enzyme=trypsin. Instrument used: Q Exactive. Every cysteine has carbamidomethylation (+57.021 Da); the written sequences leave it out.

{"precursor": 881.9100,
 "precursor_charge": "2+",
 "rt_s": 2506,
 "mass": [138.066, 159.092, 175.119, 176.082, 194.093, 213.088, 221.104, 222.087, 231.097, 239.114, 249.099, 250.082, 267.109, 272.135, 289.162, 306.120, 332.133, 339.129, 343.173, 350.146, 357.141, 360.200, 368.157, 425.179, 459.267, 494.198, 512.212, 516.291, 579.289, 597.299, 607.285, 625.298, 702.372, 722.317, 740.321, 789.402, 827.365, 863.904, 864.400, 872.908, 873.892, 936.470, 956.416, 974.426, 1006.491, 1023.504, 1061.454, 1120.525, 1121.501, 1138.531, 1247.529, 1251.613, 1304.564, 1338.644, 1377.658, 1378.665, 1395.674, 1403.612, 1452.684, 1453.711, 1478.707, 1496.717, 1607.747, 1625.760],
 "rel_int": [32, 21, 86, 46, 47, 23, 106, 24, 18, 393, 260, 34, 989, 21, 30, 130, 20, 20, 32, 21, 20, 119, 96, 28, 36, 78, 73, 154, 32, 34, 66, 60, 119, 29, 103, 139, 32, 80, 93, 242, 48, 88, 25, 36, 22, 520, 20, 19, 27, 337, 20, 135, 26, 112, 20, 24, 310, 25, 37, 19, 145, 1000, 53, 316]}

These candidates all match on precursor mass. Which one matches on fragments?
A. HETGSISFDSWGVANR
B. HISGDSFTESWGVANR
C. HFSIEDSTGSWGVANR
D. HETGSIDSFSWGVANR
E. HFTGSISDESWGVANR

D, which is HETGSIDSFSWGVANR. b and y ions matched to peaks: 23 for A, 13 for B, 14 for C, 27 for D and 15 for E.

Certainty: confident
Ions assigned: W immonium (159.092), y1 (175.119), internal ET-18 (213.088), internal ET (231.097), a2 (239.114), b2-18 (249.099), b2 (267.109), y2-17 (272.135), y2 (289.162), y3-17 (343.173), b3-18 (350.146), y3 (360.200), b3 (368.157), b4 (425.179), y4 (459.267), b5-18 (494.198), b5 (512.212), y5 (516.291), a6 (597.299), b6-18 (607.285), b6 (625.298), y6 (702.372), b7-18 (722.317), b7 (740.321), y7 (789.402), b8 (827.365), parent-18(2+) (872.908), y8 (936.470), b9-18 (956.416), b9 (974.426), y9 (1023.504), b10 (1061.454), y10-18 (1120.525), y10-17 (1121.501), y10 (1138.531), b11 (1247.529), y11 (1251.613), b12 (1304.564), y12 (1338.644), y13-18 (1377.658), y13-18 13C (1378.665), y13 (1395.674), b13 (1403.612), y14-18 (1478.707), y14 (1496.717), y15-18 (1607.747), y15 (1625.760)